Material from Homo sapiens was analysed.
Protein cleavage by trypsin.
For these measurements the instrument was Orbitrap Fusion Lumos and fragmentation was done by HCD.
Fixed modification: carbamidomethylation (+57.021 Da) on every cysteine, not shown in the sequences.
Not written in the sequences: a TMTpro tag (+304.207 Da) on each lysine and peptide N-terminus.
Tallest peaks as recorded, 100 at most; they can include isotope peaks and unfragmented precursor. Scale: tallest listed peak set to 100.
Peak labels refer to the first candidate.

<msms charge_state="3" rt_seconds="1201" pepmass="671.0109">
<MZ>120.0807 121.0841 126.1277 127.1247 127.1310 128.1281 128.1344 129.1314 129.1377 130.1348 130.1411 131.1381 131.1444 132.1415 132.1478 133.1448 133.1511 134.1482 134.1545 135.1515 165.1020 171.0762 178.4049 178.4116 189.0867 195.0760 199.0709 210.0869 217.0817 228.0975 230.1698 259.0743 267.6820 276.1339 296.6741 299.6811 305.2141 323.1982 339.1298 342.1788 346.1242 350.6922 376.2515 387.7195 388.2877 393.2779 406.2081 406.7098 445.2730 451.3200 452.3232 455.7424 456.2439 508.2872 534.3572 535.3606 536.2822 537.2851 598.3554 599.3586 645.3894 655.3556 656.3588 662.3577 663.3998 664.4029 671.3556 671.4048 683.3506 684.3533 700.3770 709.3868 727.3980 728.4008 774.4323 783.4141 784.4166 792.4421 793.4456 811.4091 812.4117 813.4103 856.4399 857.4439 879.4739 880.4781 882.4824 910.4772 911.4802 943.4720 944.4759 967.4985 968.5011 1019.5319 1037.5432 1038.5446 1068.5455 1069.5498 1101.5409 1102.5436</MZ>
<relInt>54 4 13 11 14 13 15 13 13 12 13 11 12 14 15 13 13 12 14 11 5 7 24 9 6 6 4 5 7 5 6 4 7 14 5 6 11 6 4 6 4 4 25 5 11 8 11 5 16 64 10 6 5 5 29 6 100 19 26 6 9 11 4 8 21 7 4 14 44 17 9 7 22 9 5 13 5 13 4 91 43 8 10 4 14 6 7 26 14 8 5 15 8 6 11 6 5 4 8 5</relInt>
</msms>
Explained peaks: 451.32 [y1 +K] | 598.36 [y2 +M(ox)] | 299.68 [y2++] | 727.40 [y3 +E] | 856.44 [y4 +E] | 943.47 [y5 +S] | 1101.54 [y7 +GT] | 376.25 [b1 +A] | 536.28 [b2 +C] | 683.35 [b3 +F] | 811.41 [b4 +Q] | 910.48 [b5 +V] | 967.50 [b6 +G] | 1068.55 [b7 +T] | 534.36 [y2-CH4SO] | 267.68 [y2-CH4SO++] | 663.40 [y3-CH4SO] | 709.39 [y3-H2O] | 792.44 [y4-CH4SO] | 879.47 [y5-CH4SO] | 1037.54 [y7-CH4SO] | 508.29 [a2] | 655.36 [a3] | 783.41 [a4] | 882.48 [a5] | 171.08 [internal-TS-H2O] | 189.09 [internal-TS] | 199.07 [internal-SE-H2O] | 217.08 [internal-SE] | 276.13 [internal-FQ] | 346.12 [internal-SEE] | 120.08 [imm. F] | 305.21 [whole tag] | 126.13 [tag reporter] | 127.12 [tag reporter] | 127.13 [tag reporter] | 128.13 [tag reporter] | 128.13 [tag reporter] | 129.13 [tag reporter] | 129.14 [tag reporter] | 130.13 [tag reporter] | 130.14 [tag reporter] | 131.14 [tag reporter] | 131.14 [tag reporter] | 132.14 [tag reporter] | 132.15 [tag reporter] | 133.14 [tag reporter] | 133.15 [tag reporter] | 134.15 [tag reporter] | 134.15 [tag reporter] | 135.15 [tag reporter] | 121.08 [imm. F isotope] | 452.32 [y1 isotope] | 535.36 [y2-CH4SO isotope] | 537.29 [b2 isotope] | 599.36 [y2 isotope] | 656.36 [a3 isotope] | 664.40 [y3-CH4SO isotope] | 684.35 [b3 isotope] | 728.40 [y3 isotope] | 784.42 [a4 isotope] | 793.45 [y4-CH4SO isotope] | 812.41 [b4 isotope] | 813.41 [b4 2nd isotope] | 857.44 [y4 isotope] | 880.48 [y5-CH4SO isotope] | 911.48 [b5 isotope] | 944.48 [y5 isotope] | 968.50 [b6 isotope] | 1038.54 [y7-CH4SO isotope] | 1069.55 [b7 isotope] | 1102.54 [y7 isotope]
Shortlist:
* ACFQVGTSEEM(ox)K - 99%
Calculated monoisotopic mass: 2010.0047 Da; Matched intensity: 84%; Bonds covered: 11 of 11; Precursor neutral mass: 2010.011 Da